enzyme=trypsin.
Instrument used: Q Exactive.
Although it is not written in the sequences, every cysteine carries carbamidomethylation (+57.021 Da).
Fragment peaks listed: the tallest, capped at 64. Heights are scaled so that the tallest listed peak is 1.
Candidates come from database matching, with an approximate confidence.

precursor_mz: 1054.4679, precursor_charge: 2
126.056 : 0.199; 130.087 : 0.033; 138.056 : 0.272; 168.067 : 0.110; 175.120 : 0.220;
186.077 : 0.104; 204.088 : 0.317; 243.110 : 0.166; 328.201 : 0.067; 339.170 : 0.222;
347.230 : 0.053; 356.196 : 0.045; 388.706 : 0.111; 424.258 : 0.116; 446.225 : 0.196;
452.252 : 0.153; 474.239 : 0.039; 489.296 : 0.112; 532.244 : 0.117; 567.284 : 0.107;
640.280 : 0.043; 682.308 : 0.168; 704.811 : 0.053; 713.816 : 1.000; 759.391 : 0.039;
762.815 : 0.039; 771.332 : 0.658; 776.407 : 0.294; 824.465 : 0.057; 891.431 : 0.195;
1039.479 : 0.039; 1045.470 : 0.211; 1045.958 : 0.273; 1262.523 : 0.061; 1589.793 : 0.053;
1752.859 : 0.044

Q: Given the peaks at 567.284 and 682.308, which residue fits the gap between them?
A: The gap is 115.024, which matches aspartate (D), residue mass 115.027.

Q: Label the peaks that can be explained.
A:
- y1, 175.120
- b3, 339.170
- a4, 424.258
- b4, 452.252
- y4, 489.296
- y10++, 532.244
- b5, 567.284
- y12++, 640.280
- b6, 682.308
- y13-H2O++, 704.811
- y13++, 713.816
- y14-NH3++, 762.815
- y14++, 771.332
- y7, 776.407
- y8, 891.431
- p-H2O++, 1045.470
- p-NH3++, 1045.958
- y12-NH3, 1262.523

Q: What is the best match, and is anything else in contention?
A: (pyro)-QLNLDDFSEGDDSAESARR
Confidence: very strong, 99%

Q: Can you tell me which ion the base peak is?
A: The annotation at m/z 713.816 is y13++, which stands for the last 13 residues (FSEGDDSAESARR), charge 2+.

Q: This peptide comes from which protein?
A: TSA1-like protein (NAI2, Q9LSB4), residues 360 to 378 (shared; other genes: 2).

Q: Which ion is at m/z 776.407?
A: Ion: y7. m/z: 776.407. Corresponds to the last 7 residues (SAESARR), charge 1+.

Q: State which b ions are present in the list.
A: b3, b4, b5 and b6.